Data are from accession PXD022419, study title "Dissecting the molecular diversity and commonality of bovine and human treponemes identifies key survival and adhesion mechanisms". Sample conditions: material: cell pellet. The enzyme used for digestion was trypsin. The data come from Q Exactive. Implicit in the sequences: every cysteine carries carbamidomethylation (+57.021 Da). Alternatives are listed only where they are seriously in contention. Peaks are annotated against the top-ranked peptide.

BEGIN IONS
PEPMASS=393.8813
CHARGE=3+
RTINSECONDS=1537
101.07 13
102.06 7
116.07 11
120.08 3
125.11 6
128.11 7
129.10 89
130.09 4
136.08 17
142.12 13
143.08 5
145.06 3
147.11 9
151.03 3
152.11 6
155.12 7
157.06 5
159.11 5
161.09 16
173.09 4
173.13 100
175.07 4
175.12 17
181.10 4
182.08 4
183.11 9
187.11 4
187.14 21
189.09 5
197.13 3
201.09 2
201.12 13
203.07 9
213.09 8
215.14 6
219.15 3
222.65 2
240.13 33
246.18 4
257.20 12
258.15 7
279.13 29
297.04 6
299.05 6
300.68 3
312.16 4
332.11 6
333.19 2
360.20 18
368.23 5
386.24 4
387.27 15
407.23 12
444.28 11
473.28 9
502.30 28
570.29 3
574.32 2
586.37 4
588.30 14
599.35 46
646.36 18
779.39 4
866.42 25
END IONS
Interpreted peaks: 182.08: y1 +Y | 279.13: y2 +P | 407.23: y3 +K | 779.39: y6 +DEK | 866.42: y7 +S | 215.14: b2 +LT | 646.36: y5-H2O | 197.13: b2-H2O | 187.14: a2 | 102.06: E immonium | 136.08: Y immonium
Likeliest peptide: LTVSDEKKPY (99%)
Modifications: none
Molecular formula: C53H86N12O18
Mass error: +3.2 ppm
Bond coverage: 6 of 9
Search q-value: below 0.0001
Measured neutral mass: 1178.622 Da
Order not fixed by the main ion series: L1-T2, D5-K7